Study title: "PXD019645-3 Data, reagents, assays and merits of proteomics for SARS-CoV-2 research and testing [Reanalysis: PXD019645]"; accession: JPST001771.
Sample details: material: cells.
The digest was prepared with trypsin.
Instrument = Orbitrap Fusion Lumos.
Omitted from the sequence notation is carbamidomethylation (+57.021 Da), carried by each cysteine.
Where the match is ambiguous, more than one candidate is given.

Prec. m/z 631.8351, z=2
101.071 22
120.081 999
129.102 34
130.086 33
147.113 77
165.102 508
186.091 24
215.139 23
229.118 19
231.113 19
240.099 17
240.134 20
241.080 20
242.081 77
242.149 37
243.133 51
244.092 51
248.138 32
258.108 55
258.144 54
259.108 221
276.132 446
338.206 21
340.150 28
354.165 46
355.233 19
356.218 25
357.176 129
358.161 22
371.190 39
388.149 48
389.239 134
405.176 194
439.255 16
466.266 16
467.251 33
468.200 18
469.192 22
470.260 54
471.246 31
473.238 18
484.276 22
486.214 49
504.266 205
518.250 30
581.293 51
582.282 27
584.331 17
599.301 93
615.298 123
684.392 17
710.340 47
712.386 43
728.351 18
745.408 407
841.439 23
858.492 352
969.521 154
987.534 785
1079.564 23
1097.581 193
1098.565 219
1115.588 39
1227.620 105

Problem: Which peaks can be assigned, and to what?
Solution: 101.071 (imm. Q); 120.081 (imm. F); 129.102 (y(1)-18); 130.086 (y(1)-17); 147.113 (y(1)); 215.139 (internal EL-28); 229.118 (internal DL); 240.099 (internal QE-18); 242.149 (internal LQ); 243.133 (internal EL); 244.092 (internal QD); 248.138 (a(2)); 258.108 (internal QE); 258.144 (y(2)-18); 259.108 (b(2)-17); 276.132 (b(2)); 338.206 (internal ELL-18); 340.150 (internal DLE-18); 355.233 (internal LLQ); 356.218 (internal ELL); 357.176 (internal LQD); 358.161 (internal DLE); 371.190 (internal QEL); 388.149 (b(3)-17); 389.239 (y(3)); 405.176 (b(3)); 470.260 (internal LLQD); 484.276 (internal QELL); 504.266 (y(4)); 615.298 (y(5)-17); 745.408 (y(6)); 858.492 (y(7)); 1097.581 (y(9)-18); 1115.588 (y(9))

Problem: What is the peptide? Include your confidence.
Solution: FQELLQDLEK - 99%

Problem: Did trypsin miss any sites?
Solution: Zero missed sites.

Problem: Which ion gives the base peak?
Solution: The m/z 120.081 peak is imm. F, meaning the immonium ion of phenylalanine.